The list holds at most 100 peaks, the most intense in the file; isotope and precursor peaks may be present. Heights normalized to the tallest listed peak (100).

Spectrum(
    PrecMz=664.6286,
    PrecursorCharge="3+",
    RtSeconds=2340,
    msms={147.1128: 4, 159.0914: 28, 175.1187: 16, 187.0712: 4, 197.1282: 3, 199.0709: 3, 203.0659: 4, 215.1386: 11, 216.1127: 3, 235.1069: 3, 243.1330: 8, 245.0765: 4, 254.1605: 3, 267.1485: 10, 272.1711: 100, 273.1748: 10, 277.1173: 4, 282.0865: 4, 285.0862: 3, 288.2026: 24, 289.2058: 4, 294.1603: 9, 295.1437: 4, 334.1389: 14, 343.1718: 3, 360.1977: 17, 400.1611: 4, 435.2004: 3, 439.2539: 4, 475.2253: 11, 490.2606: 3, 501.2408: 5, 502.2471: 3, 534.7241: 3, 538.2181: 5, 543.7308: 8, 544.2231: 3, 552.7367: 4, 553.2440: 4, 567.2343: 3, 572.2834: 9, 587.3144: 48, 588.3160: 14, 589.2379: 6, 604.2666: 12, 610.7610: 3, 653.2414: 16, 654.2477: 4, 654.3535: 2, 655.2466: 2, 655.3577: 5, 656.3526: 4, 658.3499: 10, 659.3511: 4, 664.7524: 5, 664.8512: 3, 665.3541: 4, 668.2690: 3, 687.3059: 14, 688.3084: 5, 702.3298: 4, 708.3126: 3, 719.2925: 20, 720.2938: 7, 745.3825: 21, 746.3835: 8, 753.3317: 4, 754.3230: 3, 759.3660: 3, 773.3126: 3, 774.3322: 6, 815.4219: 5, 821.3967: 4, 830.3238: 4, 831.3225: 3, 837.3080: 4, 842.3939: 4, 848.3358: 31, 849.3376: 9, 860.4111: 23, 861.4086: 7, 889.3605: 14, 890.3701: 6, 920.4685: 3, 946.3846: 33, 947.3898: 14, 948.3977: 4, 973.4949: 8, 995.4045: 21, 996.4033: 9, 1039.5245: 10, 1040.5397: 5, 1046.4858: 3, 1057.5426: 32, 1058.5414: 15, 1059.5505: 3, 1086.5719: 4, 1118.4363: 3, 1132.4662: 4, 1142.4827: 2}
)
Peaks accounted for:
175.1187 → y1 +R
288.2026 → y2 +L
490.2606 → y4 +SD
587.3144 → y5 +P
294.1603 → y5++
658.3499 → y6 +A
745.3825 → y7 +S
860.4111 → y8 +D
1046.4858 → y9 +W
343.1718 → b3 +RGE
501.2408 → b5 +SA
572.2834 → b6 +A
687.3059 → b7 +D
774.3322 → b8 +S
889.3605 → b9 +D
946.3846 → b10 +G
1132.4662 → b11 +W
842.3939 → y8-H2O
159.0914 → immonium W
289.2058 → y2 iso1
502.2471 → b5 iso1
588.3160 → y5 iso1
659.3511 → y6 iso1
688.3084 → b7 iso1
746.3835 → y7 iso1
861.4086 → y8 iso1
890.3701 → b9 iso1
947.3898 → b10 iso1
948.3977 → b10 iso2
Putative IDs:
#1 RGESAADSDGWDSAPSDLR (0.99)
Theoretical neutral mass: 1990.8617 Da
Precursor mass error: +1.2 ppm
Matched intensity: 38%
Backbone bonds with an ion: 14 of 18
Organism: Homo sapiens
Order not shown by the fragments: R1-E3, S4-A5, S16-D17

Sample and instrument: Species: Homo sapiens. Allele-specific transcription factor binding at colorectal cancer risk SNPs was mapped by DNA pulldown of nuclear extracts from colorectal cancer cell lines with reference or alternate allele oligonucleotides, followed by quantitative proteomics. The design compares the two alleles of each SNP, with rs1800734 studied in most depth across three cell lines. Recorded for this sample: strain: LoVo. MS/MS fragmentation: HCD.